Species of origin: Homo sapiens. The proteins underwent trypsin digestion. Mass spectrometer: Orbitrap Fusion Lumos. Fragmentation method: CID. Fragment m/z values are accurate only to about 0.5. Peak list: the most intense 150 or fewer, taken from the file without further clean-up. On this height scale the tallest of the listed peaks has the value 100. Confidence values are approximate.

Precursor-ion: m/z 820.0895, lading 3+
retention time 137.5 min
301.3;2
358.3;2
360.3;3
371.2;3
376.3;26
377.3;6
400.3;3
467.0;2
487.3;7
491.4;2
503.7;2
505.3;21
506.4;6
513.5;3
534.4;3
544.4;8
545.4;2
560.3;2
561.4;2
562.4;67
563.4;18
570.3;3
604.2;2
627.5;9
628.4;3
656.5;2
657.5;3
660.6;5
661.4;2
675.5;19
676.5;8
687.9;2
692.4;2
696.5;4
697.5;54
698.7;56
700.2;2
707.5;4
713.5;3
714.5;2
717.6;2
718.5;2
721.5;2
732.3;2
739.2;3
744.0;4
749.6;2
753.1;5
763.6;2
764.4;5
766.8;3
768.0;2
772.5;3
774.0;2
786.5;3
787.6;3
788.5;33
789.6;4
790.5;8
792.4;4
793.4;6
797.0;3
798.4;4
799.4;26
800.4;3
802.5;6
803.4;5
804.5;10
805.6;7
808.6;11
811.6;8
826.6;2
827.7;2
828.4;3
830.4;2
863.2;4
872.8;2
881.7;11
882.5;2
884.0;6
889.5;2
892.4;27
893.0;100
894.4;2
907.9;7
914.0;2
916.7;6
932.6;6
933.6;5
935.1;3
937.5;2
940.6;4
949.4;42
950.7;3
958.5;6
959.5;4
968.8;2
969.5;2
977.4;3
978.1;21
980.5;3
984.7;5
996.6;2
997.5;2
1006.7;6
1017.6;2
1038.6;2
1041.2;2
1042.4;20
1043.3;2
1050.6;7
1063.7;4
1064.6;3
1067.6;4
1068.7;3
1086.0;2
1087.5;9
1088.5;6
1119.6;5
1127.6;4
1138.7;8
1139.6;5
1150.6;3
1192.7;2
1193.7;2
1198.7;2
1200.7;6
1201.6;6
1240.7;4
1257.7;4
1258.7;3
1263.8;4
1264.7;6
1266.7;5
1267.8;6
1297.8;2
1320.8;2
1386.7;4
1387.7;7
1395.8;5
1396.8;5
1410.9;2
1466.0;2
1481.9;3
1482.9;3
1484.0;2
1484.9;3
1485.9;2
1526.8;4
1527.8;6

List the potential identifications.
#1 (+229.16)-QEPIPSDAAQEMQELGEK(+229.16): 0.99

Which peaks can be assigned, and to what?
376.3 = y1; 377.3 = y1 13C; 505.3 = y2; 506.4 = y2 13C; 544.4 = y3-H2O; 562.4 = y3; 563.4 = y3 13C; 657.5 = y4-H2O; 675.5 = y4; 676.5 = y4 13C; 696.5 = y10^2+; 697.5 = b4; 698.7 = b11^2+; 786.5 = y5-H2O; 804.5 = y5; 805.6 = y5 13C; 881.7 = y14^2+; 892.4 = b14^2+; 932.6 = y6; 933.6 = y6 13C; 949.4 = b15^2+; 1063.7 = y7; 1064.6 = y7 13C; 1067.6 = b8; 1068.7 = b8 13C; 1138.7 = b9; 1139.6 = b9 13C; 1266.7 = b10; 1320.8 = y9; 1395.8 = b11; 1396.8 = b11 13C; 1526.8 = b12